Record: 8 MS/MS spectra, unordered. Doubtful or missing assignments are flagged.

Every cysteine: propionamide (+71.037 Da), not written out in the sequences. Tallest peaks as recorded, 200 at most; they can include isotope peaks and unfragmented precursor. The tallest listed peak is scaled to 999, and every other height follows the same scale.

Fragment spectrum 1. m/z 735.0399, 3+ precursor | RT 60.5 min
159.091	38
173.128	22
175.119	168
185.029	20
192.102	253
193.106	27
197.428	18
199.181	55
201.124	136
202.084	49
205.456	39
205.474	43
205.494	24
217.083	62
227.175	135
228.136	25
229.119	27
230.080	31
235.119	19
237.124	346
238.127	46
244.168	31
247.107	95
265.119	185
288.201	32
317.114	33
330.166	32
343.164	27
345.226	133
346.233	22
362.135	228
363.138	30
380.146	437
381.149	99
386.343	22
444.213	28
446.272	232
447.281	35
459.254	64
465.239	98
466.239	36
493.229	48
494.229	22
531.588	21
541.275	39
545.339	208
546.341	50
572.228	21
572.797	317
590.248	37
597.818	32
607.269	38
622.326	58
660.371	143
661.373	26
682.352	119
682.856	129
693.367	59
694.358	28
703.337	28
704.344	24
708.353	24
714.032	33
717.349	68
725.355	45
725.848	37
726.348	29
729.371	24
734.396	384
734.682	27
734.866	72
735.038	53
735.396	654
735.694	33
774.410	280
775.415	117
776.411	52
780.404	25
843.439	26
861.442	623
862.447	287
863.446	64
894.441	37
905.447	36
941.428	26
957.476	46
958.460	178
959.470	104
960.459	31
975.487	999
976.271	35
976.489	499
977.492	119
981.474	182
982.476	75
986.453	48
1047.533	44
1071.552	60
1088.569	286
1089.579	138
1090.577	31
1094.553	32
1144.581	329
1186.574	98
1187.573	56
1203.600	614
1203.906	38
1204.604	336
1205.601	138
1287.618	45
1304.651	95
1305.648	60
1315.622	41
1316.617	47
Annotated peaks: none
Peptide: unknown
Observed mass: 2202.098 Da

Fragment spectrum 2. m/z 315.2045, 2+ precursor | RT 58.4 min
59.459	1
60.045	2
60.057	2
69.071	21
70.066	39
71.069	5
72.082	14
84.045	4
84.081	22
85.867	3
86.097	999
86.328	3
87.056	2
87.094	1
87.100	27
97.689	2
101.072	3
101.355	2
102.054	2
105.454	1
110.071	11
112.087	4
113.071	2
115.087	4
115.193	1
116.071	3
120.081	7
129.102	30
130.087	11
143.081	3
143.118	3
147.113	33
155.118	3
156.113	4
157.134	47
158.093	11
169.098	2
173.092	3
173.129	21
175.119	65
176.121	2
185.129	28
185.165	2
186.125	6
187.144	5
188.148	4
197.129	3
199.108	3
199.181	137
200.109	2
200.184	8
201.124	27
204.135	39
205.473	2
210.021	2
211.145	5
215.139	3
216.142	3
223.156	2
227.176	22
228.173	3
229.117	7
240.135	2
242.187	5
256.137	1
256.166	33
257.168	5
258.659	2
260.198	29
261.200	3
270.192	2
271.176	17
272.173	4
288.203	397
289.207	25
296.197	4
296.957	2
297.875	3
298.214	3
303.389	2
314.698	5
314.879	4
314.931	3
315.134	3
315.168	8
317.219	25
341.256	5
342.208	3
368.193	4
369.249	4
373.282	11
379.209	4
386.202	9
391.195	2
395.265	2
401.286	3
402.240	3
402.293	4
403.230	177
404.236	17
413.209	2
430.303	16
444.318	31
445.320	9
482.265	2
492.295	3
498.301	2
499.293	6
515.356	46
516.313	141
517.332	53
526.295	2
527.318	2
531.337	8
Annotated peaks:
mz,ion
147.113,y1 +K
204.135,y2 +G
403.230,y5 +AAG
516.313,y6 +L
258.659,y6(2+)
227.176,b2 +IL
298.214,b3 +A
369.249,b4 +A
129.102,y1-H2O
130.087,y1-NH3
186.125,y2-H2O
386.202,y5-NH3
199.181,a2
341.256,a4
115.087,int(AA-CO)
143.081,int(AA)
157.134,int(LA-CO)
185.129,int(LA)
256.166,int(LAA)
84.081,Imm-K-NH3
86.097,Imm-L/I
200.184,a2 M+1
257.168,int(LAA) M+1
404.236,y5 M+1
Peptide: ILAAGGK
Conf.: weak
Observed mass: 628.394 Da

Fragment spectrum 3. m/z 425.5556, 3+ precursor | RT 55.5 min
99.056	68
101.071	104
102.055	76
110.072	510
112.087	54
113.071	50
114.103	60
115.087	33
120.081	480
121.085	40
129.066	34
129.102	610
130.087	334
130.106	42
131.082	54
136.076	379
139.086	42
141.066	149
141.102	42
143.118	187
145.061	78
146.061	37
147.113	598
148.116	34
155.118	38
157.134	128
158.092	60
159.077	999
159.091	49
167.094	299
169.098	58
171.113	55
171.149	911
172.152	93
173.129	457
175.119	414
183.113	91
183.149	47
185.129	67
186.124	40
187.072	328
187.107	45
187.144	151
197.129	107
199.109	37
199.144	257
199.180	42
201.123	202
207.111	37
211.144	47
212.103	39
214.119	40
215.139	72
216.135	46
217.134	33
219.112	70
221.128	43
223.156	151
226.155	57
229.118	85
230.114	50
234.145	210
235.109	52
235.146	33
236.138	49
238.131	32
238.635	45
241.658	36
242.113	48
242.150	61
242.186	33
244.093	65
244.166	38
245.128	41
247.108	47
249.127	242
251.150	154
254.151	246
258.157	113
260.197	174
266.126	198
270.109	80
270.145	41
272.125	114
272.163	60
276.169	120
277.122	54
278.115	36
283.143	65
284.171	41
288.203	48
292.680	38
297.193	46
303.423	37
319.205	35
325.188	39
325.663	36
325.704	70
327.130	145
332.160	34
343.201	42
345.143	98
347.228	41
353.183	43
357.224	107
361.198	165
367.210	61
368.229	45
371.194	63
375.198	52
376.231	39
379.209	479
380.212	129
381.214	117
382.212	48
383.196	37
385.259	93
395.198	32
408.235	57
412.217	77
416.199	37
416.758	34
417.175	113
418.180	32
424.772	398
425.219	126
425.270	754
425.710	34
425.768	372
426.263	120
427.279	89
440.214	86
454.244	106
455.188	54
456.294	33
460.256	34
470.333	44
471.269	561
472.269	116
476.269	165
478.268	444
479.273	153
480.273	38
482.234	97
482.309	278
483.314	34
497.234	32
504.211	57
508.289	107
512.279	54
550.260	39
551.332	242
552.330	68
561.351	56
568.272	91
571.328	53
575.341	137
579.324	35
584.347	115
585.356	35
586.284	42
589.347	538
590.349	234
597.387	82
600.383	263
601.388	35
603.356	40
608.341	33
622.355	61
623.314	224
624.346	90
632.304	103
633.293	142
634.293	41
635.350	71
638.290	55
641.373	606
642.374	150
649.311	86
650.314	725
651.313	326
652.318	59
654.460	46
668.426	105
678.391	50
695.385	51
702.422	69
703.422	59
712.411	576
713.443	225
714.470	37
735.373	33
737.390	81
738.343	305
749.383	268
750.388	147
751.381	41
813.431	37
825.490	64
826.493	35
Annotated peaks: none
Peptide: unassigned
Observed mass: 1273.645 Da

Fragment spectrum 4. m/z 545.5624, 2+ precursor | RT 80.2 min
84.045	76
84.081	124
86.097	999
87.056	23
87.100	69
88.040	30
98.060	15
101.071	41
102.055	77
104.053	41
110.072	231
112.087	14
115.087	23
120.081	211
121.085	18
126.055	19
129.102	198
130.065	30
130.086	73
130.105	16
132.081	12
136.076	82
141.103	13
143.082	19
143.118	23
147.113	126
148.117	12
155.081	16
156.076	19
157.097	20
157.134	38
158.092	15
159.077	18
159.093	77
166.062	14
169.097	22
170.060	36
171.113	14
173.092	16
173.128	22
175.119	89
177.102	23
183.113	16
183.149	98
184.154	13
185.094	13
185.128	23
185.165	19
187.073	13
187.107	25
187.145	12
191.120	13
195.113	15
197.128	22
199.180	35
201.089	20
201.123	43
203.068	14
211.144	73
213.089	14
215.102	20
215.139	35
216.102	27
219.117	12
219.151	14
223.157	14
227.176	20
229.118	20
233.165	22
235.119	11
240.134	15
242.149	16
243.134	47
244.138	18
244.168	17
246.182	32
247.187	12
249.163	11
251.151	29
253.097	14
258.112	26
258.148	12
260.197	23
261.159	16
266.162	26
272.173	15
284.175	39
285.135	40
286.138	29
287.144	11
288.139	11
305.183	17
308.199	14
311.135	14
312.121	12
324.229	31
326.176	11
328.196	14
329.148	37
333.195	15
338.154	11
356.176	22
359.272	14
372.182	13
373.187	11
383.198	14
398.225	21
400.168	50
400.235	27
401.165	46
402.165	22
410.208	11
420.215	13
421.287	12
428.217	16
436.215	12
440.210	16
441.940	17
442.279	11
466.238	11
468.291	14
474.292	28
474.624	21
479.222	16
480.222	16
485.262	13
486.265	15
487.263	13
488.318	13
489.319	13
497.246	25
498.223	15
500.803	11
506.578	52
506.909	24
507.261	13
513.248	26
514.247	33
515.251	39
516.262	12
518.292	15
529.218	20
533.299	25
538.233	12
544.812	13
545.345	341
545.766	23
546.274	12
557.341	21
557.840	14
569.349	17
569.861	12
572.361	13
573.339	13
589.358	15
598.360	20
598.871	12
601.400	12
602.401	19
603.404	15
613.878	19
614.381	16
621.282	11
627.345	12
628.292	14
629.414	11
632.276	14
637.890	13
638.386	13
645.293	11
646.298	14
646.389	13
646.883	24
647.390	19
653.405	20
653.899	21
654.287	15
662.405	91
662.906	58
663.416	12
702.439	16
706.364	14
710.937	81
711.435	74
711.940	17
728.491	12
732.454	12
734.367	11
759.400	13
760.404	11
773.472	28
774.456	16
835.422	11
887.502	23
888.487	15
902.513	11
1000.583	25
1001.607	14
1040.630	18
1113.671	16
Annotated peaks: none
Peptide: no reliable match
Observed mass: 1089.110 Da

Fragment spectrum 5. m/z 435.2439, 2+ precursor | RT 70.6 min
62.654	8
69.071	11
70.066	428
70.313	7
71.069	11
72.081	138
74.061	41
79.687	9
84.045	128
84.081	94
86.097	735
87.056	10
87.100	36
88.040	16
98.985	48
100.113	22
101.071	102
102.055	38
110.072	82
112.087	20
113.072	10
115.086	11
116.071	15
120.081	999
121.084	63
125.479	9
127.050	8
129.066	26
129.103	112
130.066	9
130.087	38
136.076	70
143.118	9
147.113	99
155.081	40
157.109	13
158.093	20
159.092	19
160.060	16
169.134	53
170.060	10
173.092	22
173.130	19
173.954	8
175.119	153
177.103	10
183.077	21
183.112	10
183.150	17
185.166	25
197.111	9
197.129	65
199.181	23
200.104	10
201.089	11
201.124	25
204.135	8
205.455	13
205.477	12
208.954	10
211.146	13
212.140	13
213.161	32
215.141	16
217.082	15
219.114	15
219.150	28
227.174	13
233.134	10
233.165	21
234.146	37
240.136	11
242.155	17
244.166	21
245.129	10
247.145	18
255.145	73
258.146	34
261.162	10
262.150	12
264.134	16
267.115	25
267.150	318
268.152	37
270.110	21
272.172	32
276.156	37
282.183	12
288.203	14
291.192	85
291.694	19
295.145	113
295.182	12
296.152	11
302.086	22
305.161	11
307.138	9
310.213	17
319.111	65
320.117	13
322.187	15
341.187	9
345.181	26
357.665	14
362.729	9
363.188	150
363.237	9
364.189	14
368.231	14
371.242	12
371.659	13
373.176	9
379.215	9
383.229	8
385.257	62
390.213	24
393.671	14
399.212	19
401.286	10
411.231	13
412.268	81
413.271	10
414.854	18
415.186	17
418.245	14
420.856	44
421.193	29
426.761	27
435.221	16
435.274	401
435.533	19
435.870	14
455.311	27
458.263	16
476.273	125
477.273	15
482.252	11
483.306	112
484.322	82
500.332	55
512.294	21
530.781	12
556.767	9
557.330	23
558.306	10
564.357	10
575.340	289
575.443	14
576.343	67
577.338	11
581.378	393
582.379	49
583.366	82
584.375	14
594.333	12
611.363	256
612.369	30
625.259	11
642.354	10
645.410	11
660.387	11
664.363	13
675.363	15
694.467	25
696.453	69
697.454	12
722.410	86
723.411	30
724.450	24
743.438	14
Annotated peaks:
mz,ion
147.113,y1 +K
276.156,y2 +E
363.188,y3 +S
476.273,y4 +L
575.340,y5 +V
722.410,y6 +F
295.145,b2 +FF
594.333,b5 +VLS
129.103,y1-H2O
130.087,y1-NH3
258.146,y2-H2O
345.181,y3-H2O
458.263,y4-H2O
557.330,y5-H2O
267.150,a2
173.130,int(LS-CO)
183.112,int(LS-H2O)
185.166,int(VL-CO)
201.124,int(LS)
213.161,int(VL)
217.082,int(SE)
219.150,int(FV-CO)
247.145,int(FV)
72.081,Imm-V
84.045,Imm-E-H2O
84.081,Imm-K-NH3
86.097,Imm-L/I
102.055,Imm-E
120.081,Imm-F
87.100,Imm-L/I M+1
121.084,Imm-F M+1
268.152,a2 M+1
296.152,b2 M+1
364.189,y3 M+1
477.273,y4 M+1
576.343,y5 M+1
723.411,y6 M+1
Peptide: FFVLSEK
Conf.: strong
Formula: C43H64N8O11
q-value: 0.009
Observed mass: 868.473 Da

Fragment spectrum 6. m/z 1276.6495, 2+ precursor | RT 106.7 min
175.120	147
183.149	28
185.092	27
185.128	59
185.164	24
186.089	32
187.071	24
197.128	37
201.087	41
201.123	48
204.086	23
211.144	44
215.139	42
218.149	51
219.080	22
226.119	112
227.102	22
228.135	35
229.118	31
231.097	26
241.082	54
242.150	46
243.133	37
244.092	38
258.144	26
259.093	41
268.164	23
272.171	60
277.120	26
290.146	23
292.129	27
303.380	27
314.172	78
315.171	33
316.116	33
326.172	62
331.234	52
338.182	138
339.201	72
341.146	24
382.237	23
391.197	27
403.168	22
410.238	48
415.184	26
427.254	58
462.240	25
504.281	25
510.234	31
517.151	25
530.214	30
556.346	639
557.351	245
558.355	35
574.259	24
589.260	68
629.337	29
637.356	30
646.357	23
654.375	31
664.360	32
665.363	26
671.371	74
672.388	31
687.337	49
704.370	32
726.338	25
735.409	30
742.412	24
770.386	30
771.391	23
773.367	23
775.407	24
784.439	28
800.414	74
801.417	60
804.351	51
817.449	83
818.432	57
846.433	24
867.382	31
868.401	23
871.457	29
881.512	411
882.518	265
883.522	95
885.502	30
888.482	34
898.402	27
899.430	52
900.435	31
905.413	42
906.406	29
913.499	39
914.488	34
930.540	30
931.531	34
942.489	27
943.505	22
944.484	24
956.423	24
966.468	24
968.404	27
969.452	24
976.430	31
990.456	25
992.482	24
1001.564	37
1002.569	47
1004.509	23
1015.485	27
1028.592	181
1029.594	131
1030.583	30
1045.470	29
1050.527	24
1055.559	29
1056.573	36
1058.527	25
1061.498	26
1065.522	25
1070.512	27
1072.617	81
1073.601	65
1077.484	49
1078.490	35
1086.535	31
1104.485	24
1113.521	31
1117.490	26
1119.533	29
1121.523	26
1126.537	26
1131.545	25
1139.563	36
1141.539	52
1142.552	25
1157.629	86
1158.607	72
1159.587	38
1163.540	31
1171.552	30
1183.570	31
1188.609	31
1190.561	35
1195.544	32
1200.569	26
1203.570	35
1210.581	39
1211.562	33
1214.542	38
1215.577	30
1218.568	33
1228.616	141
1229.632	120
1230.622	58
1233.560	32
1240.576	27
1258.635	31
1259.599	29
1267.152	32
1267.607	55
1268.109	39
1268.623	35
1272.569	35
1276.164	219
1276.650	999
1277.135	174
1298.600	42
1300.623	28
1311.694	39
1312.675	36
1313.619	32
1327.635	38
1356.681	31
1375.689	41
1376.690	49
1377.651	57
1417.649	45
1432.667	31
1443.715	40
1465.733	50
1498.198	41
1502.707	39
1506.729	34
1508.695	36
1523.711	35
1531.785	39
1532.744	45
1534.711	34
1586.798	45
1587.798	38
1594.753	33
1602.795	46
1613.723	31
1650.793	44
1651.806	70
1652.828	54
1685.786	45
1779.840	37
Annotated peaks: none
Peptide: unassigned
Observed mass: 2551.284 Da

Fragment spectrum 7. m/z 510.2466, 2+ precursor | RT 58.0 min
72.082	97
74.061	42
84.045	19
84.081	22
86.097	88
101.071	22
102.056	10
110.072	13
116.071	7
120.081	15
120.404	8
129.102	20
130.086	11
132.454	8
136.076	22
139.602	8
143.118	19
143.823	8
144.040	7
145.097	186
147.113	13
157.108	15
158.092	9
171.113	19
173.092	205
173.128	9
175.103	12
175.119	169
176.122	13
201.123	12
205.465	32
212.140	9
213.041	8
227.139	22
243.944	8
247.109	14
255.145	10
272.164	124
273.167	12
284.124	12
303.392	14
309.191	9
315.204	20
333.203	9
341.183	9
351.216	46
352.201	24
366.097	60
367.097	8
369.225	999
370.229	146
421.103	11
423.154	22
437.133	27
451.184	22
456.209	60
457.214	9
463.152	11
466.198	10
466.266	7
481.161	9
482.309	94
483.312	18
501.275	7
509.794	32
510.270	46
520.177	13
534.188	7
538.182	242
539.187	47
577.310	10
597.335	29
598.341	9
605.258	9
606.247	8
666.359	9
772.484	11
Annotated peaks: none
Peptide: unassigned
Observed mass: 1018.479 Da

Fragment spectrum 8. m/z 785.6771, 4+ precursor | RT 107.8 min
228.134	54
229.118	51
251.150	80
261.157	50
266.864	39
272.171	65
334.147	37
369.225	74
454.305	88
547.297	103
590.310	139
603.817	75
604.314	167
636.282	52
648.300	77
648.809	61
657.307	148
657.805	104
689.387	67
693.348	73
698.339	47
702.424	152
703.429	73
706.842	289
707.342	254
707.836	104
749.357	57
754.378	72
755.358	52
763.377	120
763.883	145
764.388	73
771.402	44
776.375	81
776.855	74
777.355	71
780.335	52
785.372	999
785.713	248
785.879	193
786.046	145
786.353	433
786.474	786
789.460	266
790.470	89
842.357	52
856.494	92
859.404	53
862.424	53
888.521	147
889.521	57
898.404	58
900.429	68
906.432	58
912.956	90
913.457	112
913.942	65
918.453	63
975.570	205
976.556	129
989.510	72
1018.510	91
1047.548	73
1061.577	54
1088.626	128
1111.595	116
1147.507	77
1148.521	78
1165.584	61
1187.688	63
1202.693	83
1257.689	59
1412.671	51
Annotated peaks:
mz,ion
702.424,y6
789.460,y7 +S
888.521,y8 +V
975.570,y9 +S
1088.626,y10 +L
1202.693,y11 +N
251.150,b2 +IH
657.307,b11(2+)
1412.671,b12 +V
706.842,b12(2+)
763.377,b13(2+) +I
912.956,b16(2+) +LAD
648.300,b11-H2O(2+)
698.339,b12-NH3(2+)
754.378,b13-H2O(2+)
657.805,b11(2+) M+1
703.429,y6 M+1
707.342,b12(2+) M+1
763.883,b13(2+) M+1
764.388,b13(2+) M+2
790.470,y7 M+1
889.521,y8 M+1
913.457,b16(2+) M+1
Peptide: IHFDMHGFLTNVILADLNLSVSPFLLGR
Conf.: strong
Formula: C146H227N37O38S
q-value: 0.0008
Observed mass: 3138.679 Da

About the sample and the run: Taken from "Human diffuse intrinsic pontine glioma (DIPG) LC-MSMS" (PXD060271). Source organism: Homo sapiens. Protein cleavage by trypsin. Fragmentation: HCD; instrument: Q Exactive HF.